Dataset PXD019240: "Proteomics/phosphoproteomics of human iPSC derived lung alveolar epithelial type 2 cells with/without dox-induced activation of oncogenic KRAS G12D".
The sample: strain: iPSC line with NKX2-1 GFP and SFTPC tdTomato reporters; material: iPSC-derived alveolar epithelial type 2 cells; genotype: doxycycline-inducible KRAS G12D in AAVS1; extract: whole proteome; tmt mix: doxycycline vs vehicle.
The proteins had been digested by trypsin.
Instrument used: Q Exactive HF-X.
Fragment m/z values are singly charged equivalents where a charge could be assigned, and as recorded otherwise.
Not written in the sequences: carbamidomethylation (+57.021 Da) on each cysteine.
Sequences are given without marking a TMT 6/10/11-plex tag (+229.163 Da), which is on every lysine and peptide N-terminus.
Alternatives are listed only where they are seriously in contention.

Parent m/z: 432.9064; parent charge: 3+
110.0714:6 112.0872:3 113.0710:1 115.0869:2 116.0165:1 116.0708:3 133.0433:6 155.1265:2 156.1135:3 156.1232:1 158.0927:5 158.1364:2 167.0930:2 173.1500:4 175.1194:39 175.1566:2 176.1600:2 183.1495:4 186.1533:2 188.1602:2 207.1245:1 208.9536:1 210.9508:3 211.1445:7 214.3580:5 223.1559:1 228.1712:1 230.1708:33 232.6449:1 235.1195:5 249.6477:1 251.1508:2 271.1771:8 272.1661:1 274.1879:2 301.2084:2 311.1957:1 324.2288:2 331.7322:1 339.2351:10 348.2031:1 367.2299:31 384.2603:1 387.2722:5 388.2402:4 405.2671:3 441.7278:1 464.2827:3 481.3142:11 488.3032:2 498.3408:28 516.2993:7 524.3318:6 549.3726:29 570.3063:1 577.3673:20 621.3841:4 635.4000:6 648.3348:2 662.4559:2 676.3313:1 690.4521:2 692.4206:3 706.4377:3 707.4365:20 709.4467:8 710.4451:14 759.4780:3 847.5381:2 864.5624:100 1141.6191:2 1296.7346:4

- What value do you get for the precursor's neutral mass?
  It is 1295.697 Da, since (m/z − 1.00728) × 3 gives that value.

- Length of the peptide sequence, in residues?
  The peptide is 9 residues long.

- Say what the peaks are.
  175.12 is y1, 274.19 is y2, 387.27 is y3, 524.33 is y4, 621.38 is y5, 311.20 is y5²⁺, 301.21 is b1, 388.24 is b2, 516.30 is b3, 676.33 is b4, 158.09 is y1-NH3, 488.30 is a3, 648.33 is a4, 110.07 is imm H, 112.09 is imm R-NH3, 133.04 is imm C(cam), 230.17 is whole tag

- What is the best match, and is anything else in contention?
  {"ASQCPHIVR": 0.99}

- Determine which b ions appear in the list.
  b1, b2, b3 and b4.